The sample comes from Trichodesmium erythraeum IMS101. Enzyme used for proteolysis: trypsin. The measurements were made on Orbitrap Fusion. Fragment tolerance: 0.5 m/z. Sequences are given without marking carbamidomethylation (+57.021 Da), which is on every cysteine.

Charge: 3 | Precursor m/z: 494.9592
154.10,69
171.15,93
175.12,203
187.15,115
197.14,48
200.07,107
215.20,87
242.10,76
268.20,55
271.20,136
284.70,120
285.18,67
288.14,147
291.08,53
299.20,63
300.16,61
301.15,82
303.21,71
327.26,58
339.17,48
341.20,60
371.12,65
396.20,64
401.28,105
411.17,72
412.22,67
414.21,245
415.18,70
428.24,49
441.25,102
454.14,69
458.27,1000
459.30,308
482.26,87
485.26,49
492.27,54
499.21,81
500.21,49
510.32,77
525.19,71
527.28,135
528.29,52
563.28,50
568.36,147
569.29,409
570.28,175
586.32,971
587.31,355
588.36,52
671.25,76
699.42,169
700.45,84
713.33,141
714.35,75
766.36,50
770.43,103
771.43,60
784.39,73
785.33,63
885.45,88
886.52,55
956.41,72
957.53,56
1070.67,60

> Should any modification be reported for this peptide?
No, there is none to report.

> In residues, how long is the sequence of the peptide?
14 residues in total.

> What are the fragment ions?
{"175.12": "y1", "187.15": "a2", "197.14": "b2-H2O", "215.20": "b2", "268.20": "b3-H2O", "271.20": "y2-NH3", "288.14": "y2", "396.20": "b4-H2O", "401.28": "y3", "414.21": "b4", "415.18": "b4 isotope", "441.25": "y4-NH3", "458.27": "y4", "459.30": "y4 isotope", "499.21": "a5", "510.32": "b5-NH3", "527.28": "b5", "528.29": "b5 isotope", "568.36": "y5-H2O", "569.29": "y5-NH3", "570.28": "y5-NH3 isotope", "586.32": "y5", "587.31": "y5 isotope", "699.42": "y6", "700.45": "y6 isotope", "713.33": "b7", "714.35": "b7 isotope", "766.36": "b8-H2O", "770.43": "y7", "771.43": "y7 isotope", "784.39": "b8", "885.45": "y8", "886.52": "y8 isotope"}

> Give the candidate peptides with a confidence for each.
{"LTAQIADALQGLLR": "99%"}